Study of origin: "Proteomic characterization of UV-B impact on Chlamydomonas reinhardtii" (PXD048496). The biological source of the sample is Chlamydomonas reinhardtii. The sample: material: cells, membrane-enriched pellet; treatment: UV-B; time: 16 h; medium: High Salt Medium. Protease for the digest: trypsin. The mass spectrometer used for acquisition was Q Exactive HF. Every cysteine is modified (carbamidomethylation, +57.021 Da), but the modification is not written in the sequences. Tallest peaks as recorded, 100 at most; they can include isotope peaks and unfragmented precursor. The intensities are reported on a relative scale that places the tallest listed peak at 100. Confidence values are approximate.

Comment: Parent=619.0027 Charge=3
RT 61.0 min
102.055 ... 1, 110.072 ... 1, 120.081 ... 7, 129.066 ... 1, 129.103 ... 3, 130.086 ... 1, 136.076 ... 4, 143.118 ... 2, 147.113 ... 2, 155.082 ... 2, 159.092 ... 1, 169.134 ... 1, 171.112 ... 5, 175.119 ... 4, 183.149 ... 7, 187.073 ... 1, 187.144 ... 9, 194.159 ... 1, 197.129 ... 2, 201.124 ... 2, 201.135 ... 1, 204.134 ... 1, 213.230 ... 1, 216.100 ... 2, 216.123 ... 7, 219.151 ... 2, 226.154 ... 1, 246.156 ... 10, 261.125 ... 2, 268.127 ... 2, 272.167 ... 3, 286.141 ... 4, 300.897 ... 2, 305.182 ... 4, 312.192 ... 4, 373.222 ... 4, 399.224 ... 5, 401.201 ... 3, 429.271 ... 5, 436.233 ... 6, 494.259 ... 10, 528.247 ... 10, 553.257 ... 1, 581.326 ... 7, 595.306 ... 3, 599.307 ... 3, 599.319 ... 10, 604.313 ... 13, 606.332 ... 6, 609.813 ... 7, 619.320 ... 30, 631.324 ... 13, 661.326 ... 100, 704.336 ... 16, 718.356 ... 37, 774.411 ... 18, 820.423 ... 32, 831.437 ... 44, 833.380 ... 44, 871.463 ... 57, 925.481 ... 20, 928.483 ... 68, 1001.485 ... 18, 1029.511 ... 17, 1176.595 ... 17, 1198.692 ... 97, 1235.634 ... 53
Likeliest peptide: TLGEVVSQLGPIGGSVDAR, fairly confident, 90%
Mods: none
Theoretical neutral mass: 1853.9847 Da
Precursor error: +0.9 ppm
Intensity explained: 34%
Cleavages seen: 7 of 18
Source protein: Uncharacterized protein (CHLRE_16g696000v5, A0A2K3CS95)
Measured neutral mass: 1853.986 Da
Stretches of unproven order: T1-E4, V5-L9, G13-D17
Fragment ions:
661.33  y_7
928.48  y_10
871.46  y_9
774.41  y_8
246.16  y_2
187.14  a_2
581.33  b_6-18
436.23  y_9^2
399.22  int. LGEV
175.12  y_1
286.14  int. GEV
401.20  b_4
268.13  int. GEV-18
197.13  b_2-18
102.06  Imm-E